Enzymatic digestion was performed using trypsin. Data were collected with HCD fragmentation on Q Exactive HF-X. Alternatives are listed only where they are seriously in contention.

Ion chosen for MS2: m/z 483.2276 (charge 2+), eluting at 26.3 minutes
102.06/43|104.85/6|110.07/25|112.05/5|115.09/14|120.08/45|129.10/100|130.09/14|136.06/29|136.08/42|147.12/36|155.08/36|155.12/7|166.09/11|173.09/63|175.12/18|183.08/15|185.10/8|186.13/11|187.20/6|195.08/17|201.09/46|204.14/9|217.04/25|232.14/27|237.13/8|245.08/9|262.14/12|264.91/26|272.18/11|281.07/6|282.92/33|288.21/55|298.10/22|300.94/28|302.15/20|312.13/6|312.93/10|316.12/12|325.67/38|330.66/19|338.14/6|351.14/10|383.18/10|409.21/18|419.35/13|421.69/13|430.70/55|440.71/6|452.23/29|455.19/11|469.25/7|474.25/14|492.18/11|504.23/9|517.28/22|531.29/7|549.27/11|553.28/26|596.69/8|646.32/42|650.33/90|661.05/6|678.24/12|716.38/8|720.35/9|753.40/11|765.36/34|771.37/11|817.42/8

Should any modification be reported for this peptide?
No, none.

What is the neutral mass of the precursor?
964.441 Da, calculated as (m/z − 1.00728) × 2.

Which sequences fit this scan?
AEDPTGYGR (confidence 0.99)

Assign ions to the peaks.
175.12: y1 +R, 232.14: y2 +G, 452.23: y4 +GY, 553.28: y5 +T, 650.33: y6 +P, 325.67: y6++, 765.36: y7 +D, 383.18: y7++, 201.09: b2 +AE, 316.12: b3 +D, 183.08: b2-H2O, 173.09: a2, 102.06: Imm-E, 136.08: Imm-Y

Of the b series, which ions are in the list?
b2 and b3.